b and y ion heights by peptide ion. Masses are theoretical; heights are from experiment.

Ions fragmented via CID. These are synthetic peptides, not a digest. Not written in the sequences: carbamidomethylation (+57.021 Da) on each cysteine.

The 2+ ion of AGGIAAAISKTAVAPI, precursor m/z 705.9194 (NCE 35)
229.155;36(y2) 299.171;1(b4) 300.192;27(y3) 370.208;1(b5) 399.260;3(y4)
441.246;2(b6) 470.297;1(y5) 471.274;2(b11^2+) 485.800;1(y10^2+) 506.793;1(b12^2+)
512.283;5(b7) 521.319;1(y11^2+) 556.327;6(b13^2+) 556.837;6(y12^2+) 571.345;3(y6)
591.846;12(b14^2+) 613.379;1(y13^2+) 625.367;11(b8) 640.372;6(b15^2+) 641.890;1(y14^2+)
670.401;1(y15^2+) 699.440;5(y7) 712.399;1(b9) 786.472;12(y8) 840.494;4(b10)
899.556;6(y9) 941.541;3(b11) 970.593;4(y10) 1012.579;11(b12) 1041.630;2(y11)
1111.647;73(b13) 1112.667;33(y12) 1182.684;100(b14) 1279.737;1(b15)

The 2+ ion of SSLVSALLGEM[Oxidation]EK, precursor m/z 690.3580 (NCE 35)
276.155;3(y2) 288.155;5(b3) 387.224;9(b4) 418.215;1(y7^2+) 423.191;12(y3)
474.256;7(b5) 497.250;2(y9^2+) 545.293;8(b6) 546.784;5(y10^2+) 552.233;25(y4)
603.326;8(y11^2+) 609.255;100(y5) 658.377;31(b7) 722.339;39(y6) 771.461;39(b8)
828.483;11(b9) 835.423;16(y7) 906.460;14(y8) 957.525;9(b10) 993.492;34(y9)
1092.561;7(y10) 1104.561;13(b11) 1205.645;6(y11) 1233.603;12(b12) 1292.677;1(y12)

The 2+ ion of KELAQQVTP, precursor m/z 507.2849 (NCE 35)
217.118;19(y2) 316.187;1(y3) 349.695;1(b6^2+) 371.229;5(b3) 399.229;3(b7^2+)
442.266;9(b4) 444.245;8(y4) 449.753;89(b8^2+) 570.325;8(b5) 572.304;3(y5)
643.341;2(y6) 698.383;4(b6) 756.425;1(y7) 797.452;32(b7) 885.468;1(y8)
898.499;100(b8)

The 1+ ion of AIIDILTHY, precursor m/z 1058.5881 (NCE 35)
298.213;1(b3) 319.140;15(y2) 413.239;19(b4) 420.188;30(y3) 526.324;28(b5)
533.272;19(y4) 639.408;16(b6) 646.356;31(y5) 740.455;28(b7) 761.383;17(y6)
874.467;11(y7) 877.514;100(b8) 987.551;1(y8)

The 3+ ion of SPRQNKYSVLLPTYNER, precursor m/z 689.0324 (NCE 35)
235.130;1(b4^2+) 291.138;1(y4^2+) 292.151;1(b5^2+) 304.162;1(y2) 341.193;1(b3)
356.198;1(b6^2+) 390.188;5(y6^2+) 418.204;1(y3) 437.730;5(b7^2+) 446.730;2(y7^2+)
469.252;2(b4) 481.246;2(b8^2+) 503.272;1(y8^2+) 530.780;8(b9^2+) 552.806;1(y9^2+)
581.268;2(y4) 583.295;5(b5) 587.322;27(b10^2+) 596.322;1(y10^2+) 643.864;51(b11^2+)
677.854;1(y11^2+) 682.315;1(y5) 692.391;1(b12^2+) 711.390;5(b6) 741.901;1(y12^2+)
742.915;1(b13^2+) 779.368;100(y6) 798.923;1(y13^2+) 824.446;2(b14^2+) 874.453;4(b7)
881.468;1(b15^2+) 892.452;20(y7) 941.003;1(y15^2+) 945.989;2(b16^2+) 961.485;1(b8)
989.529;1(y16^2+) 1005.536;10(y8) 1060.553;1(b9) 1104.605;2(y9) 1173.637;1(b10)
1191.637;2(y10) 1286.722;2(b11) 1354.700;1(y11)

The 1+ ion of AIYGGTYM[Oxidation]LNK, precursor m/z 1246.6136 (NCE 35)
374.240;1(y3) 405.213;4(b4) 462.235;8(b5) 521.275;23(y4) 563.282;7(b6)
684.339;21(y5) 726.346;13(b7) 785.386;12(y6) 842.408;20(y7) 873.381;27(b8)
899.429;63(y8) 986.465;28(b9) 1062.492;100(y9) 1100.508;17(b10) 1175.577;2(y10)

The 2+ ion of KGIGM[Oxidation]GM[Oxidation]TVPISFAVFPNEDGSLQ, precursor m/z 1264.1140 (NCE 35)
404.214;1(y4) 503.265;1(b5) 519.241;2(y5) 560.286;1(b6) 648.284;1(y6)
676.341;1(b13^2+) 707.321;1(b7) 761.394;3(b15^2+) 762.326;5(y7) 808.369;2(b8)
834.928;1(b16^2+) 859.379;95(y8) 883.454;1(b17^2+) 907.438;61(b9) 940.476;1(b18^2+)
1004.490;3(b10) 1004.997;3(b19^2+) 1006.448;91(y9) 1062.511;5(b20^2+) 1091.021;2(b21^2+)
1105.516;11(y10) 1117.574;27(b11) 1134.537;3(b22^2+) 1176.553;12(y11) 1191.079;10(b23^2+)
1204.606;6(b12) 1323.622;4(y12) 1351.675;15(b13) 1410.654;18(y13) 1422.712;15(b14)
1521.780;86(b15) 1620.790;64(y15) 1668.849;100(b16) 1719.859;2(y16) 1765.902;1(b17)
1820.906;1(y17) 1879.944;2(b18) 1967.942;1(y18)

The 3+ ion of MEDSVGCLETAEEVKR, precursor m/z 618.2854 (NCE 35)
175.119;1(y1) 201.645;1(y3^2+) 261.090;9(b2) 266.166;1(y4^2+) 303.214;1(y2)
330.687;1(y5^2+) 366.206;1(y6^2+) 376.117;4(b3) 402.282;1(y3) 416.730;1(y7^2+)
463.149;2(b4) 481.251;1(y8^2+) 531.325;1(y4) 537.793;2(y9^2+) 562.218;4(b5)
617.808;1(y10^2+) 646.319;45(y11^2+) 660.367;1(y5) 695.853;10(y12^2+) 731.405;1(y6)
739.369;16(y13^2+) 779.270;1(b7) 796.883;100(y14^2+) 832.452;1(y7) 839.869;1(b15^2+)
861.404;35(y15^2+) 892.354;1(b8) 961.495;1(y8) 1021.396;1(b9) 1074.579;1(y9)
1234.610;1(y10) 1291.631;1(y11) 1451.567;1(b13) 1550.635;1(b14)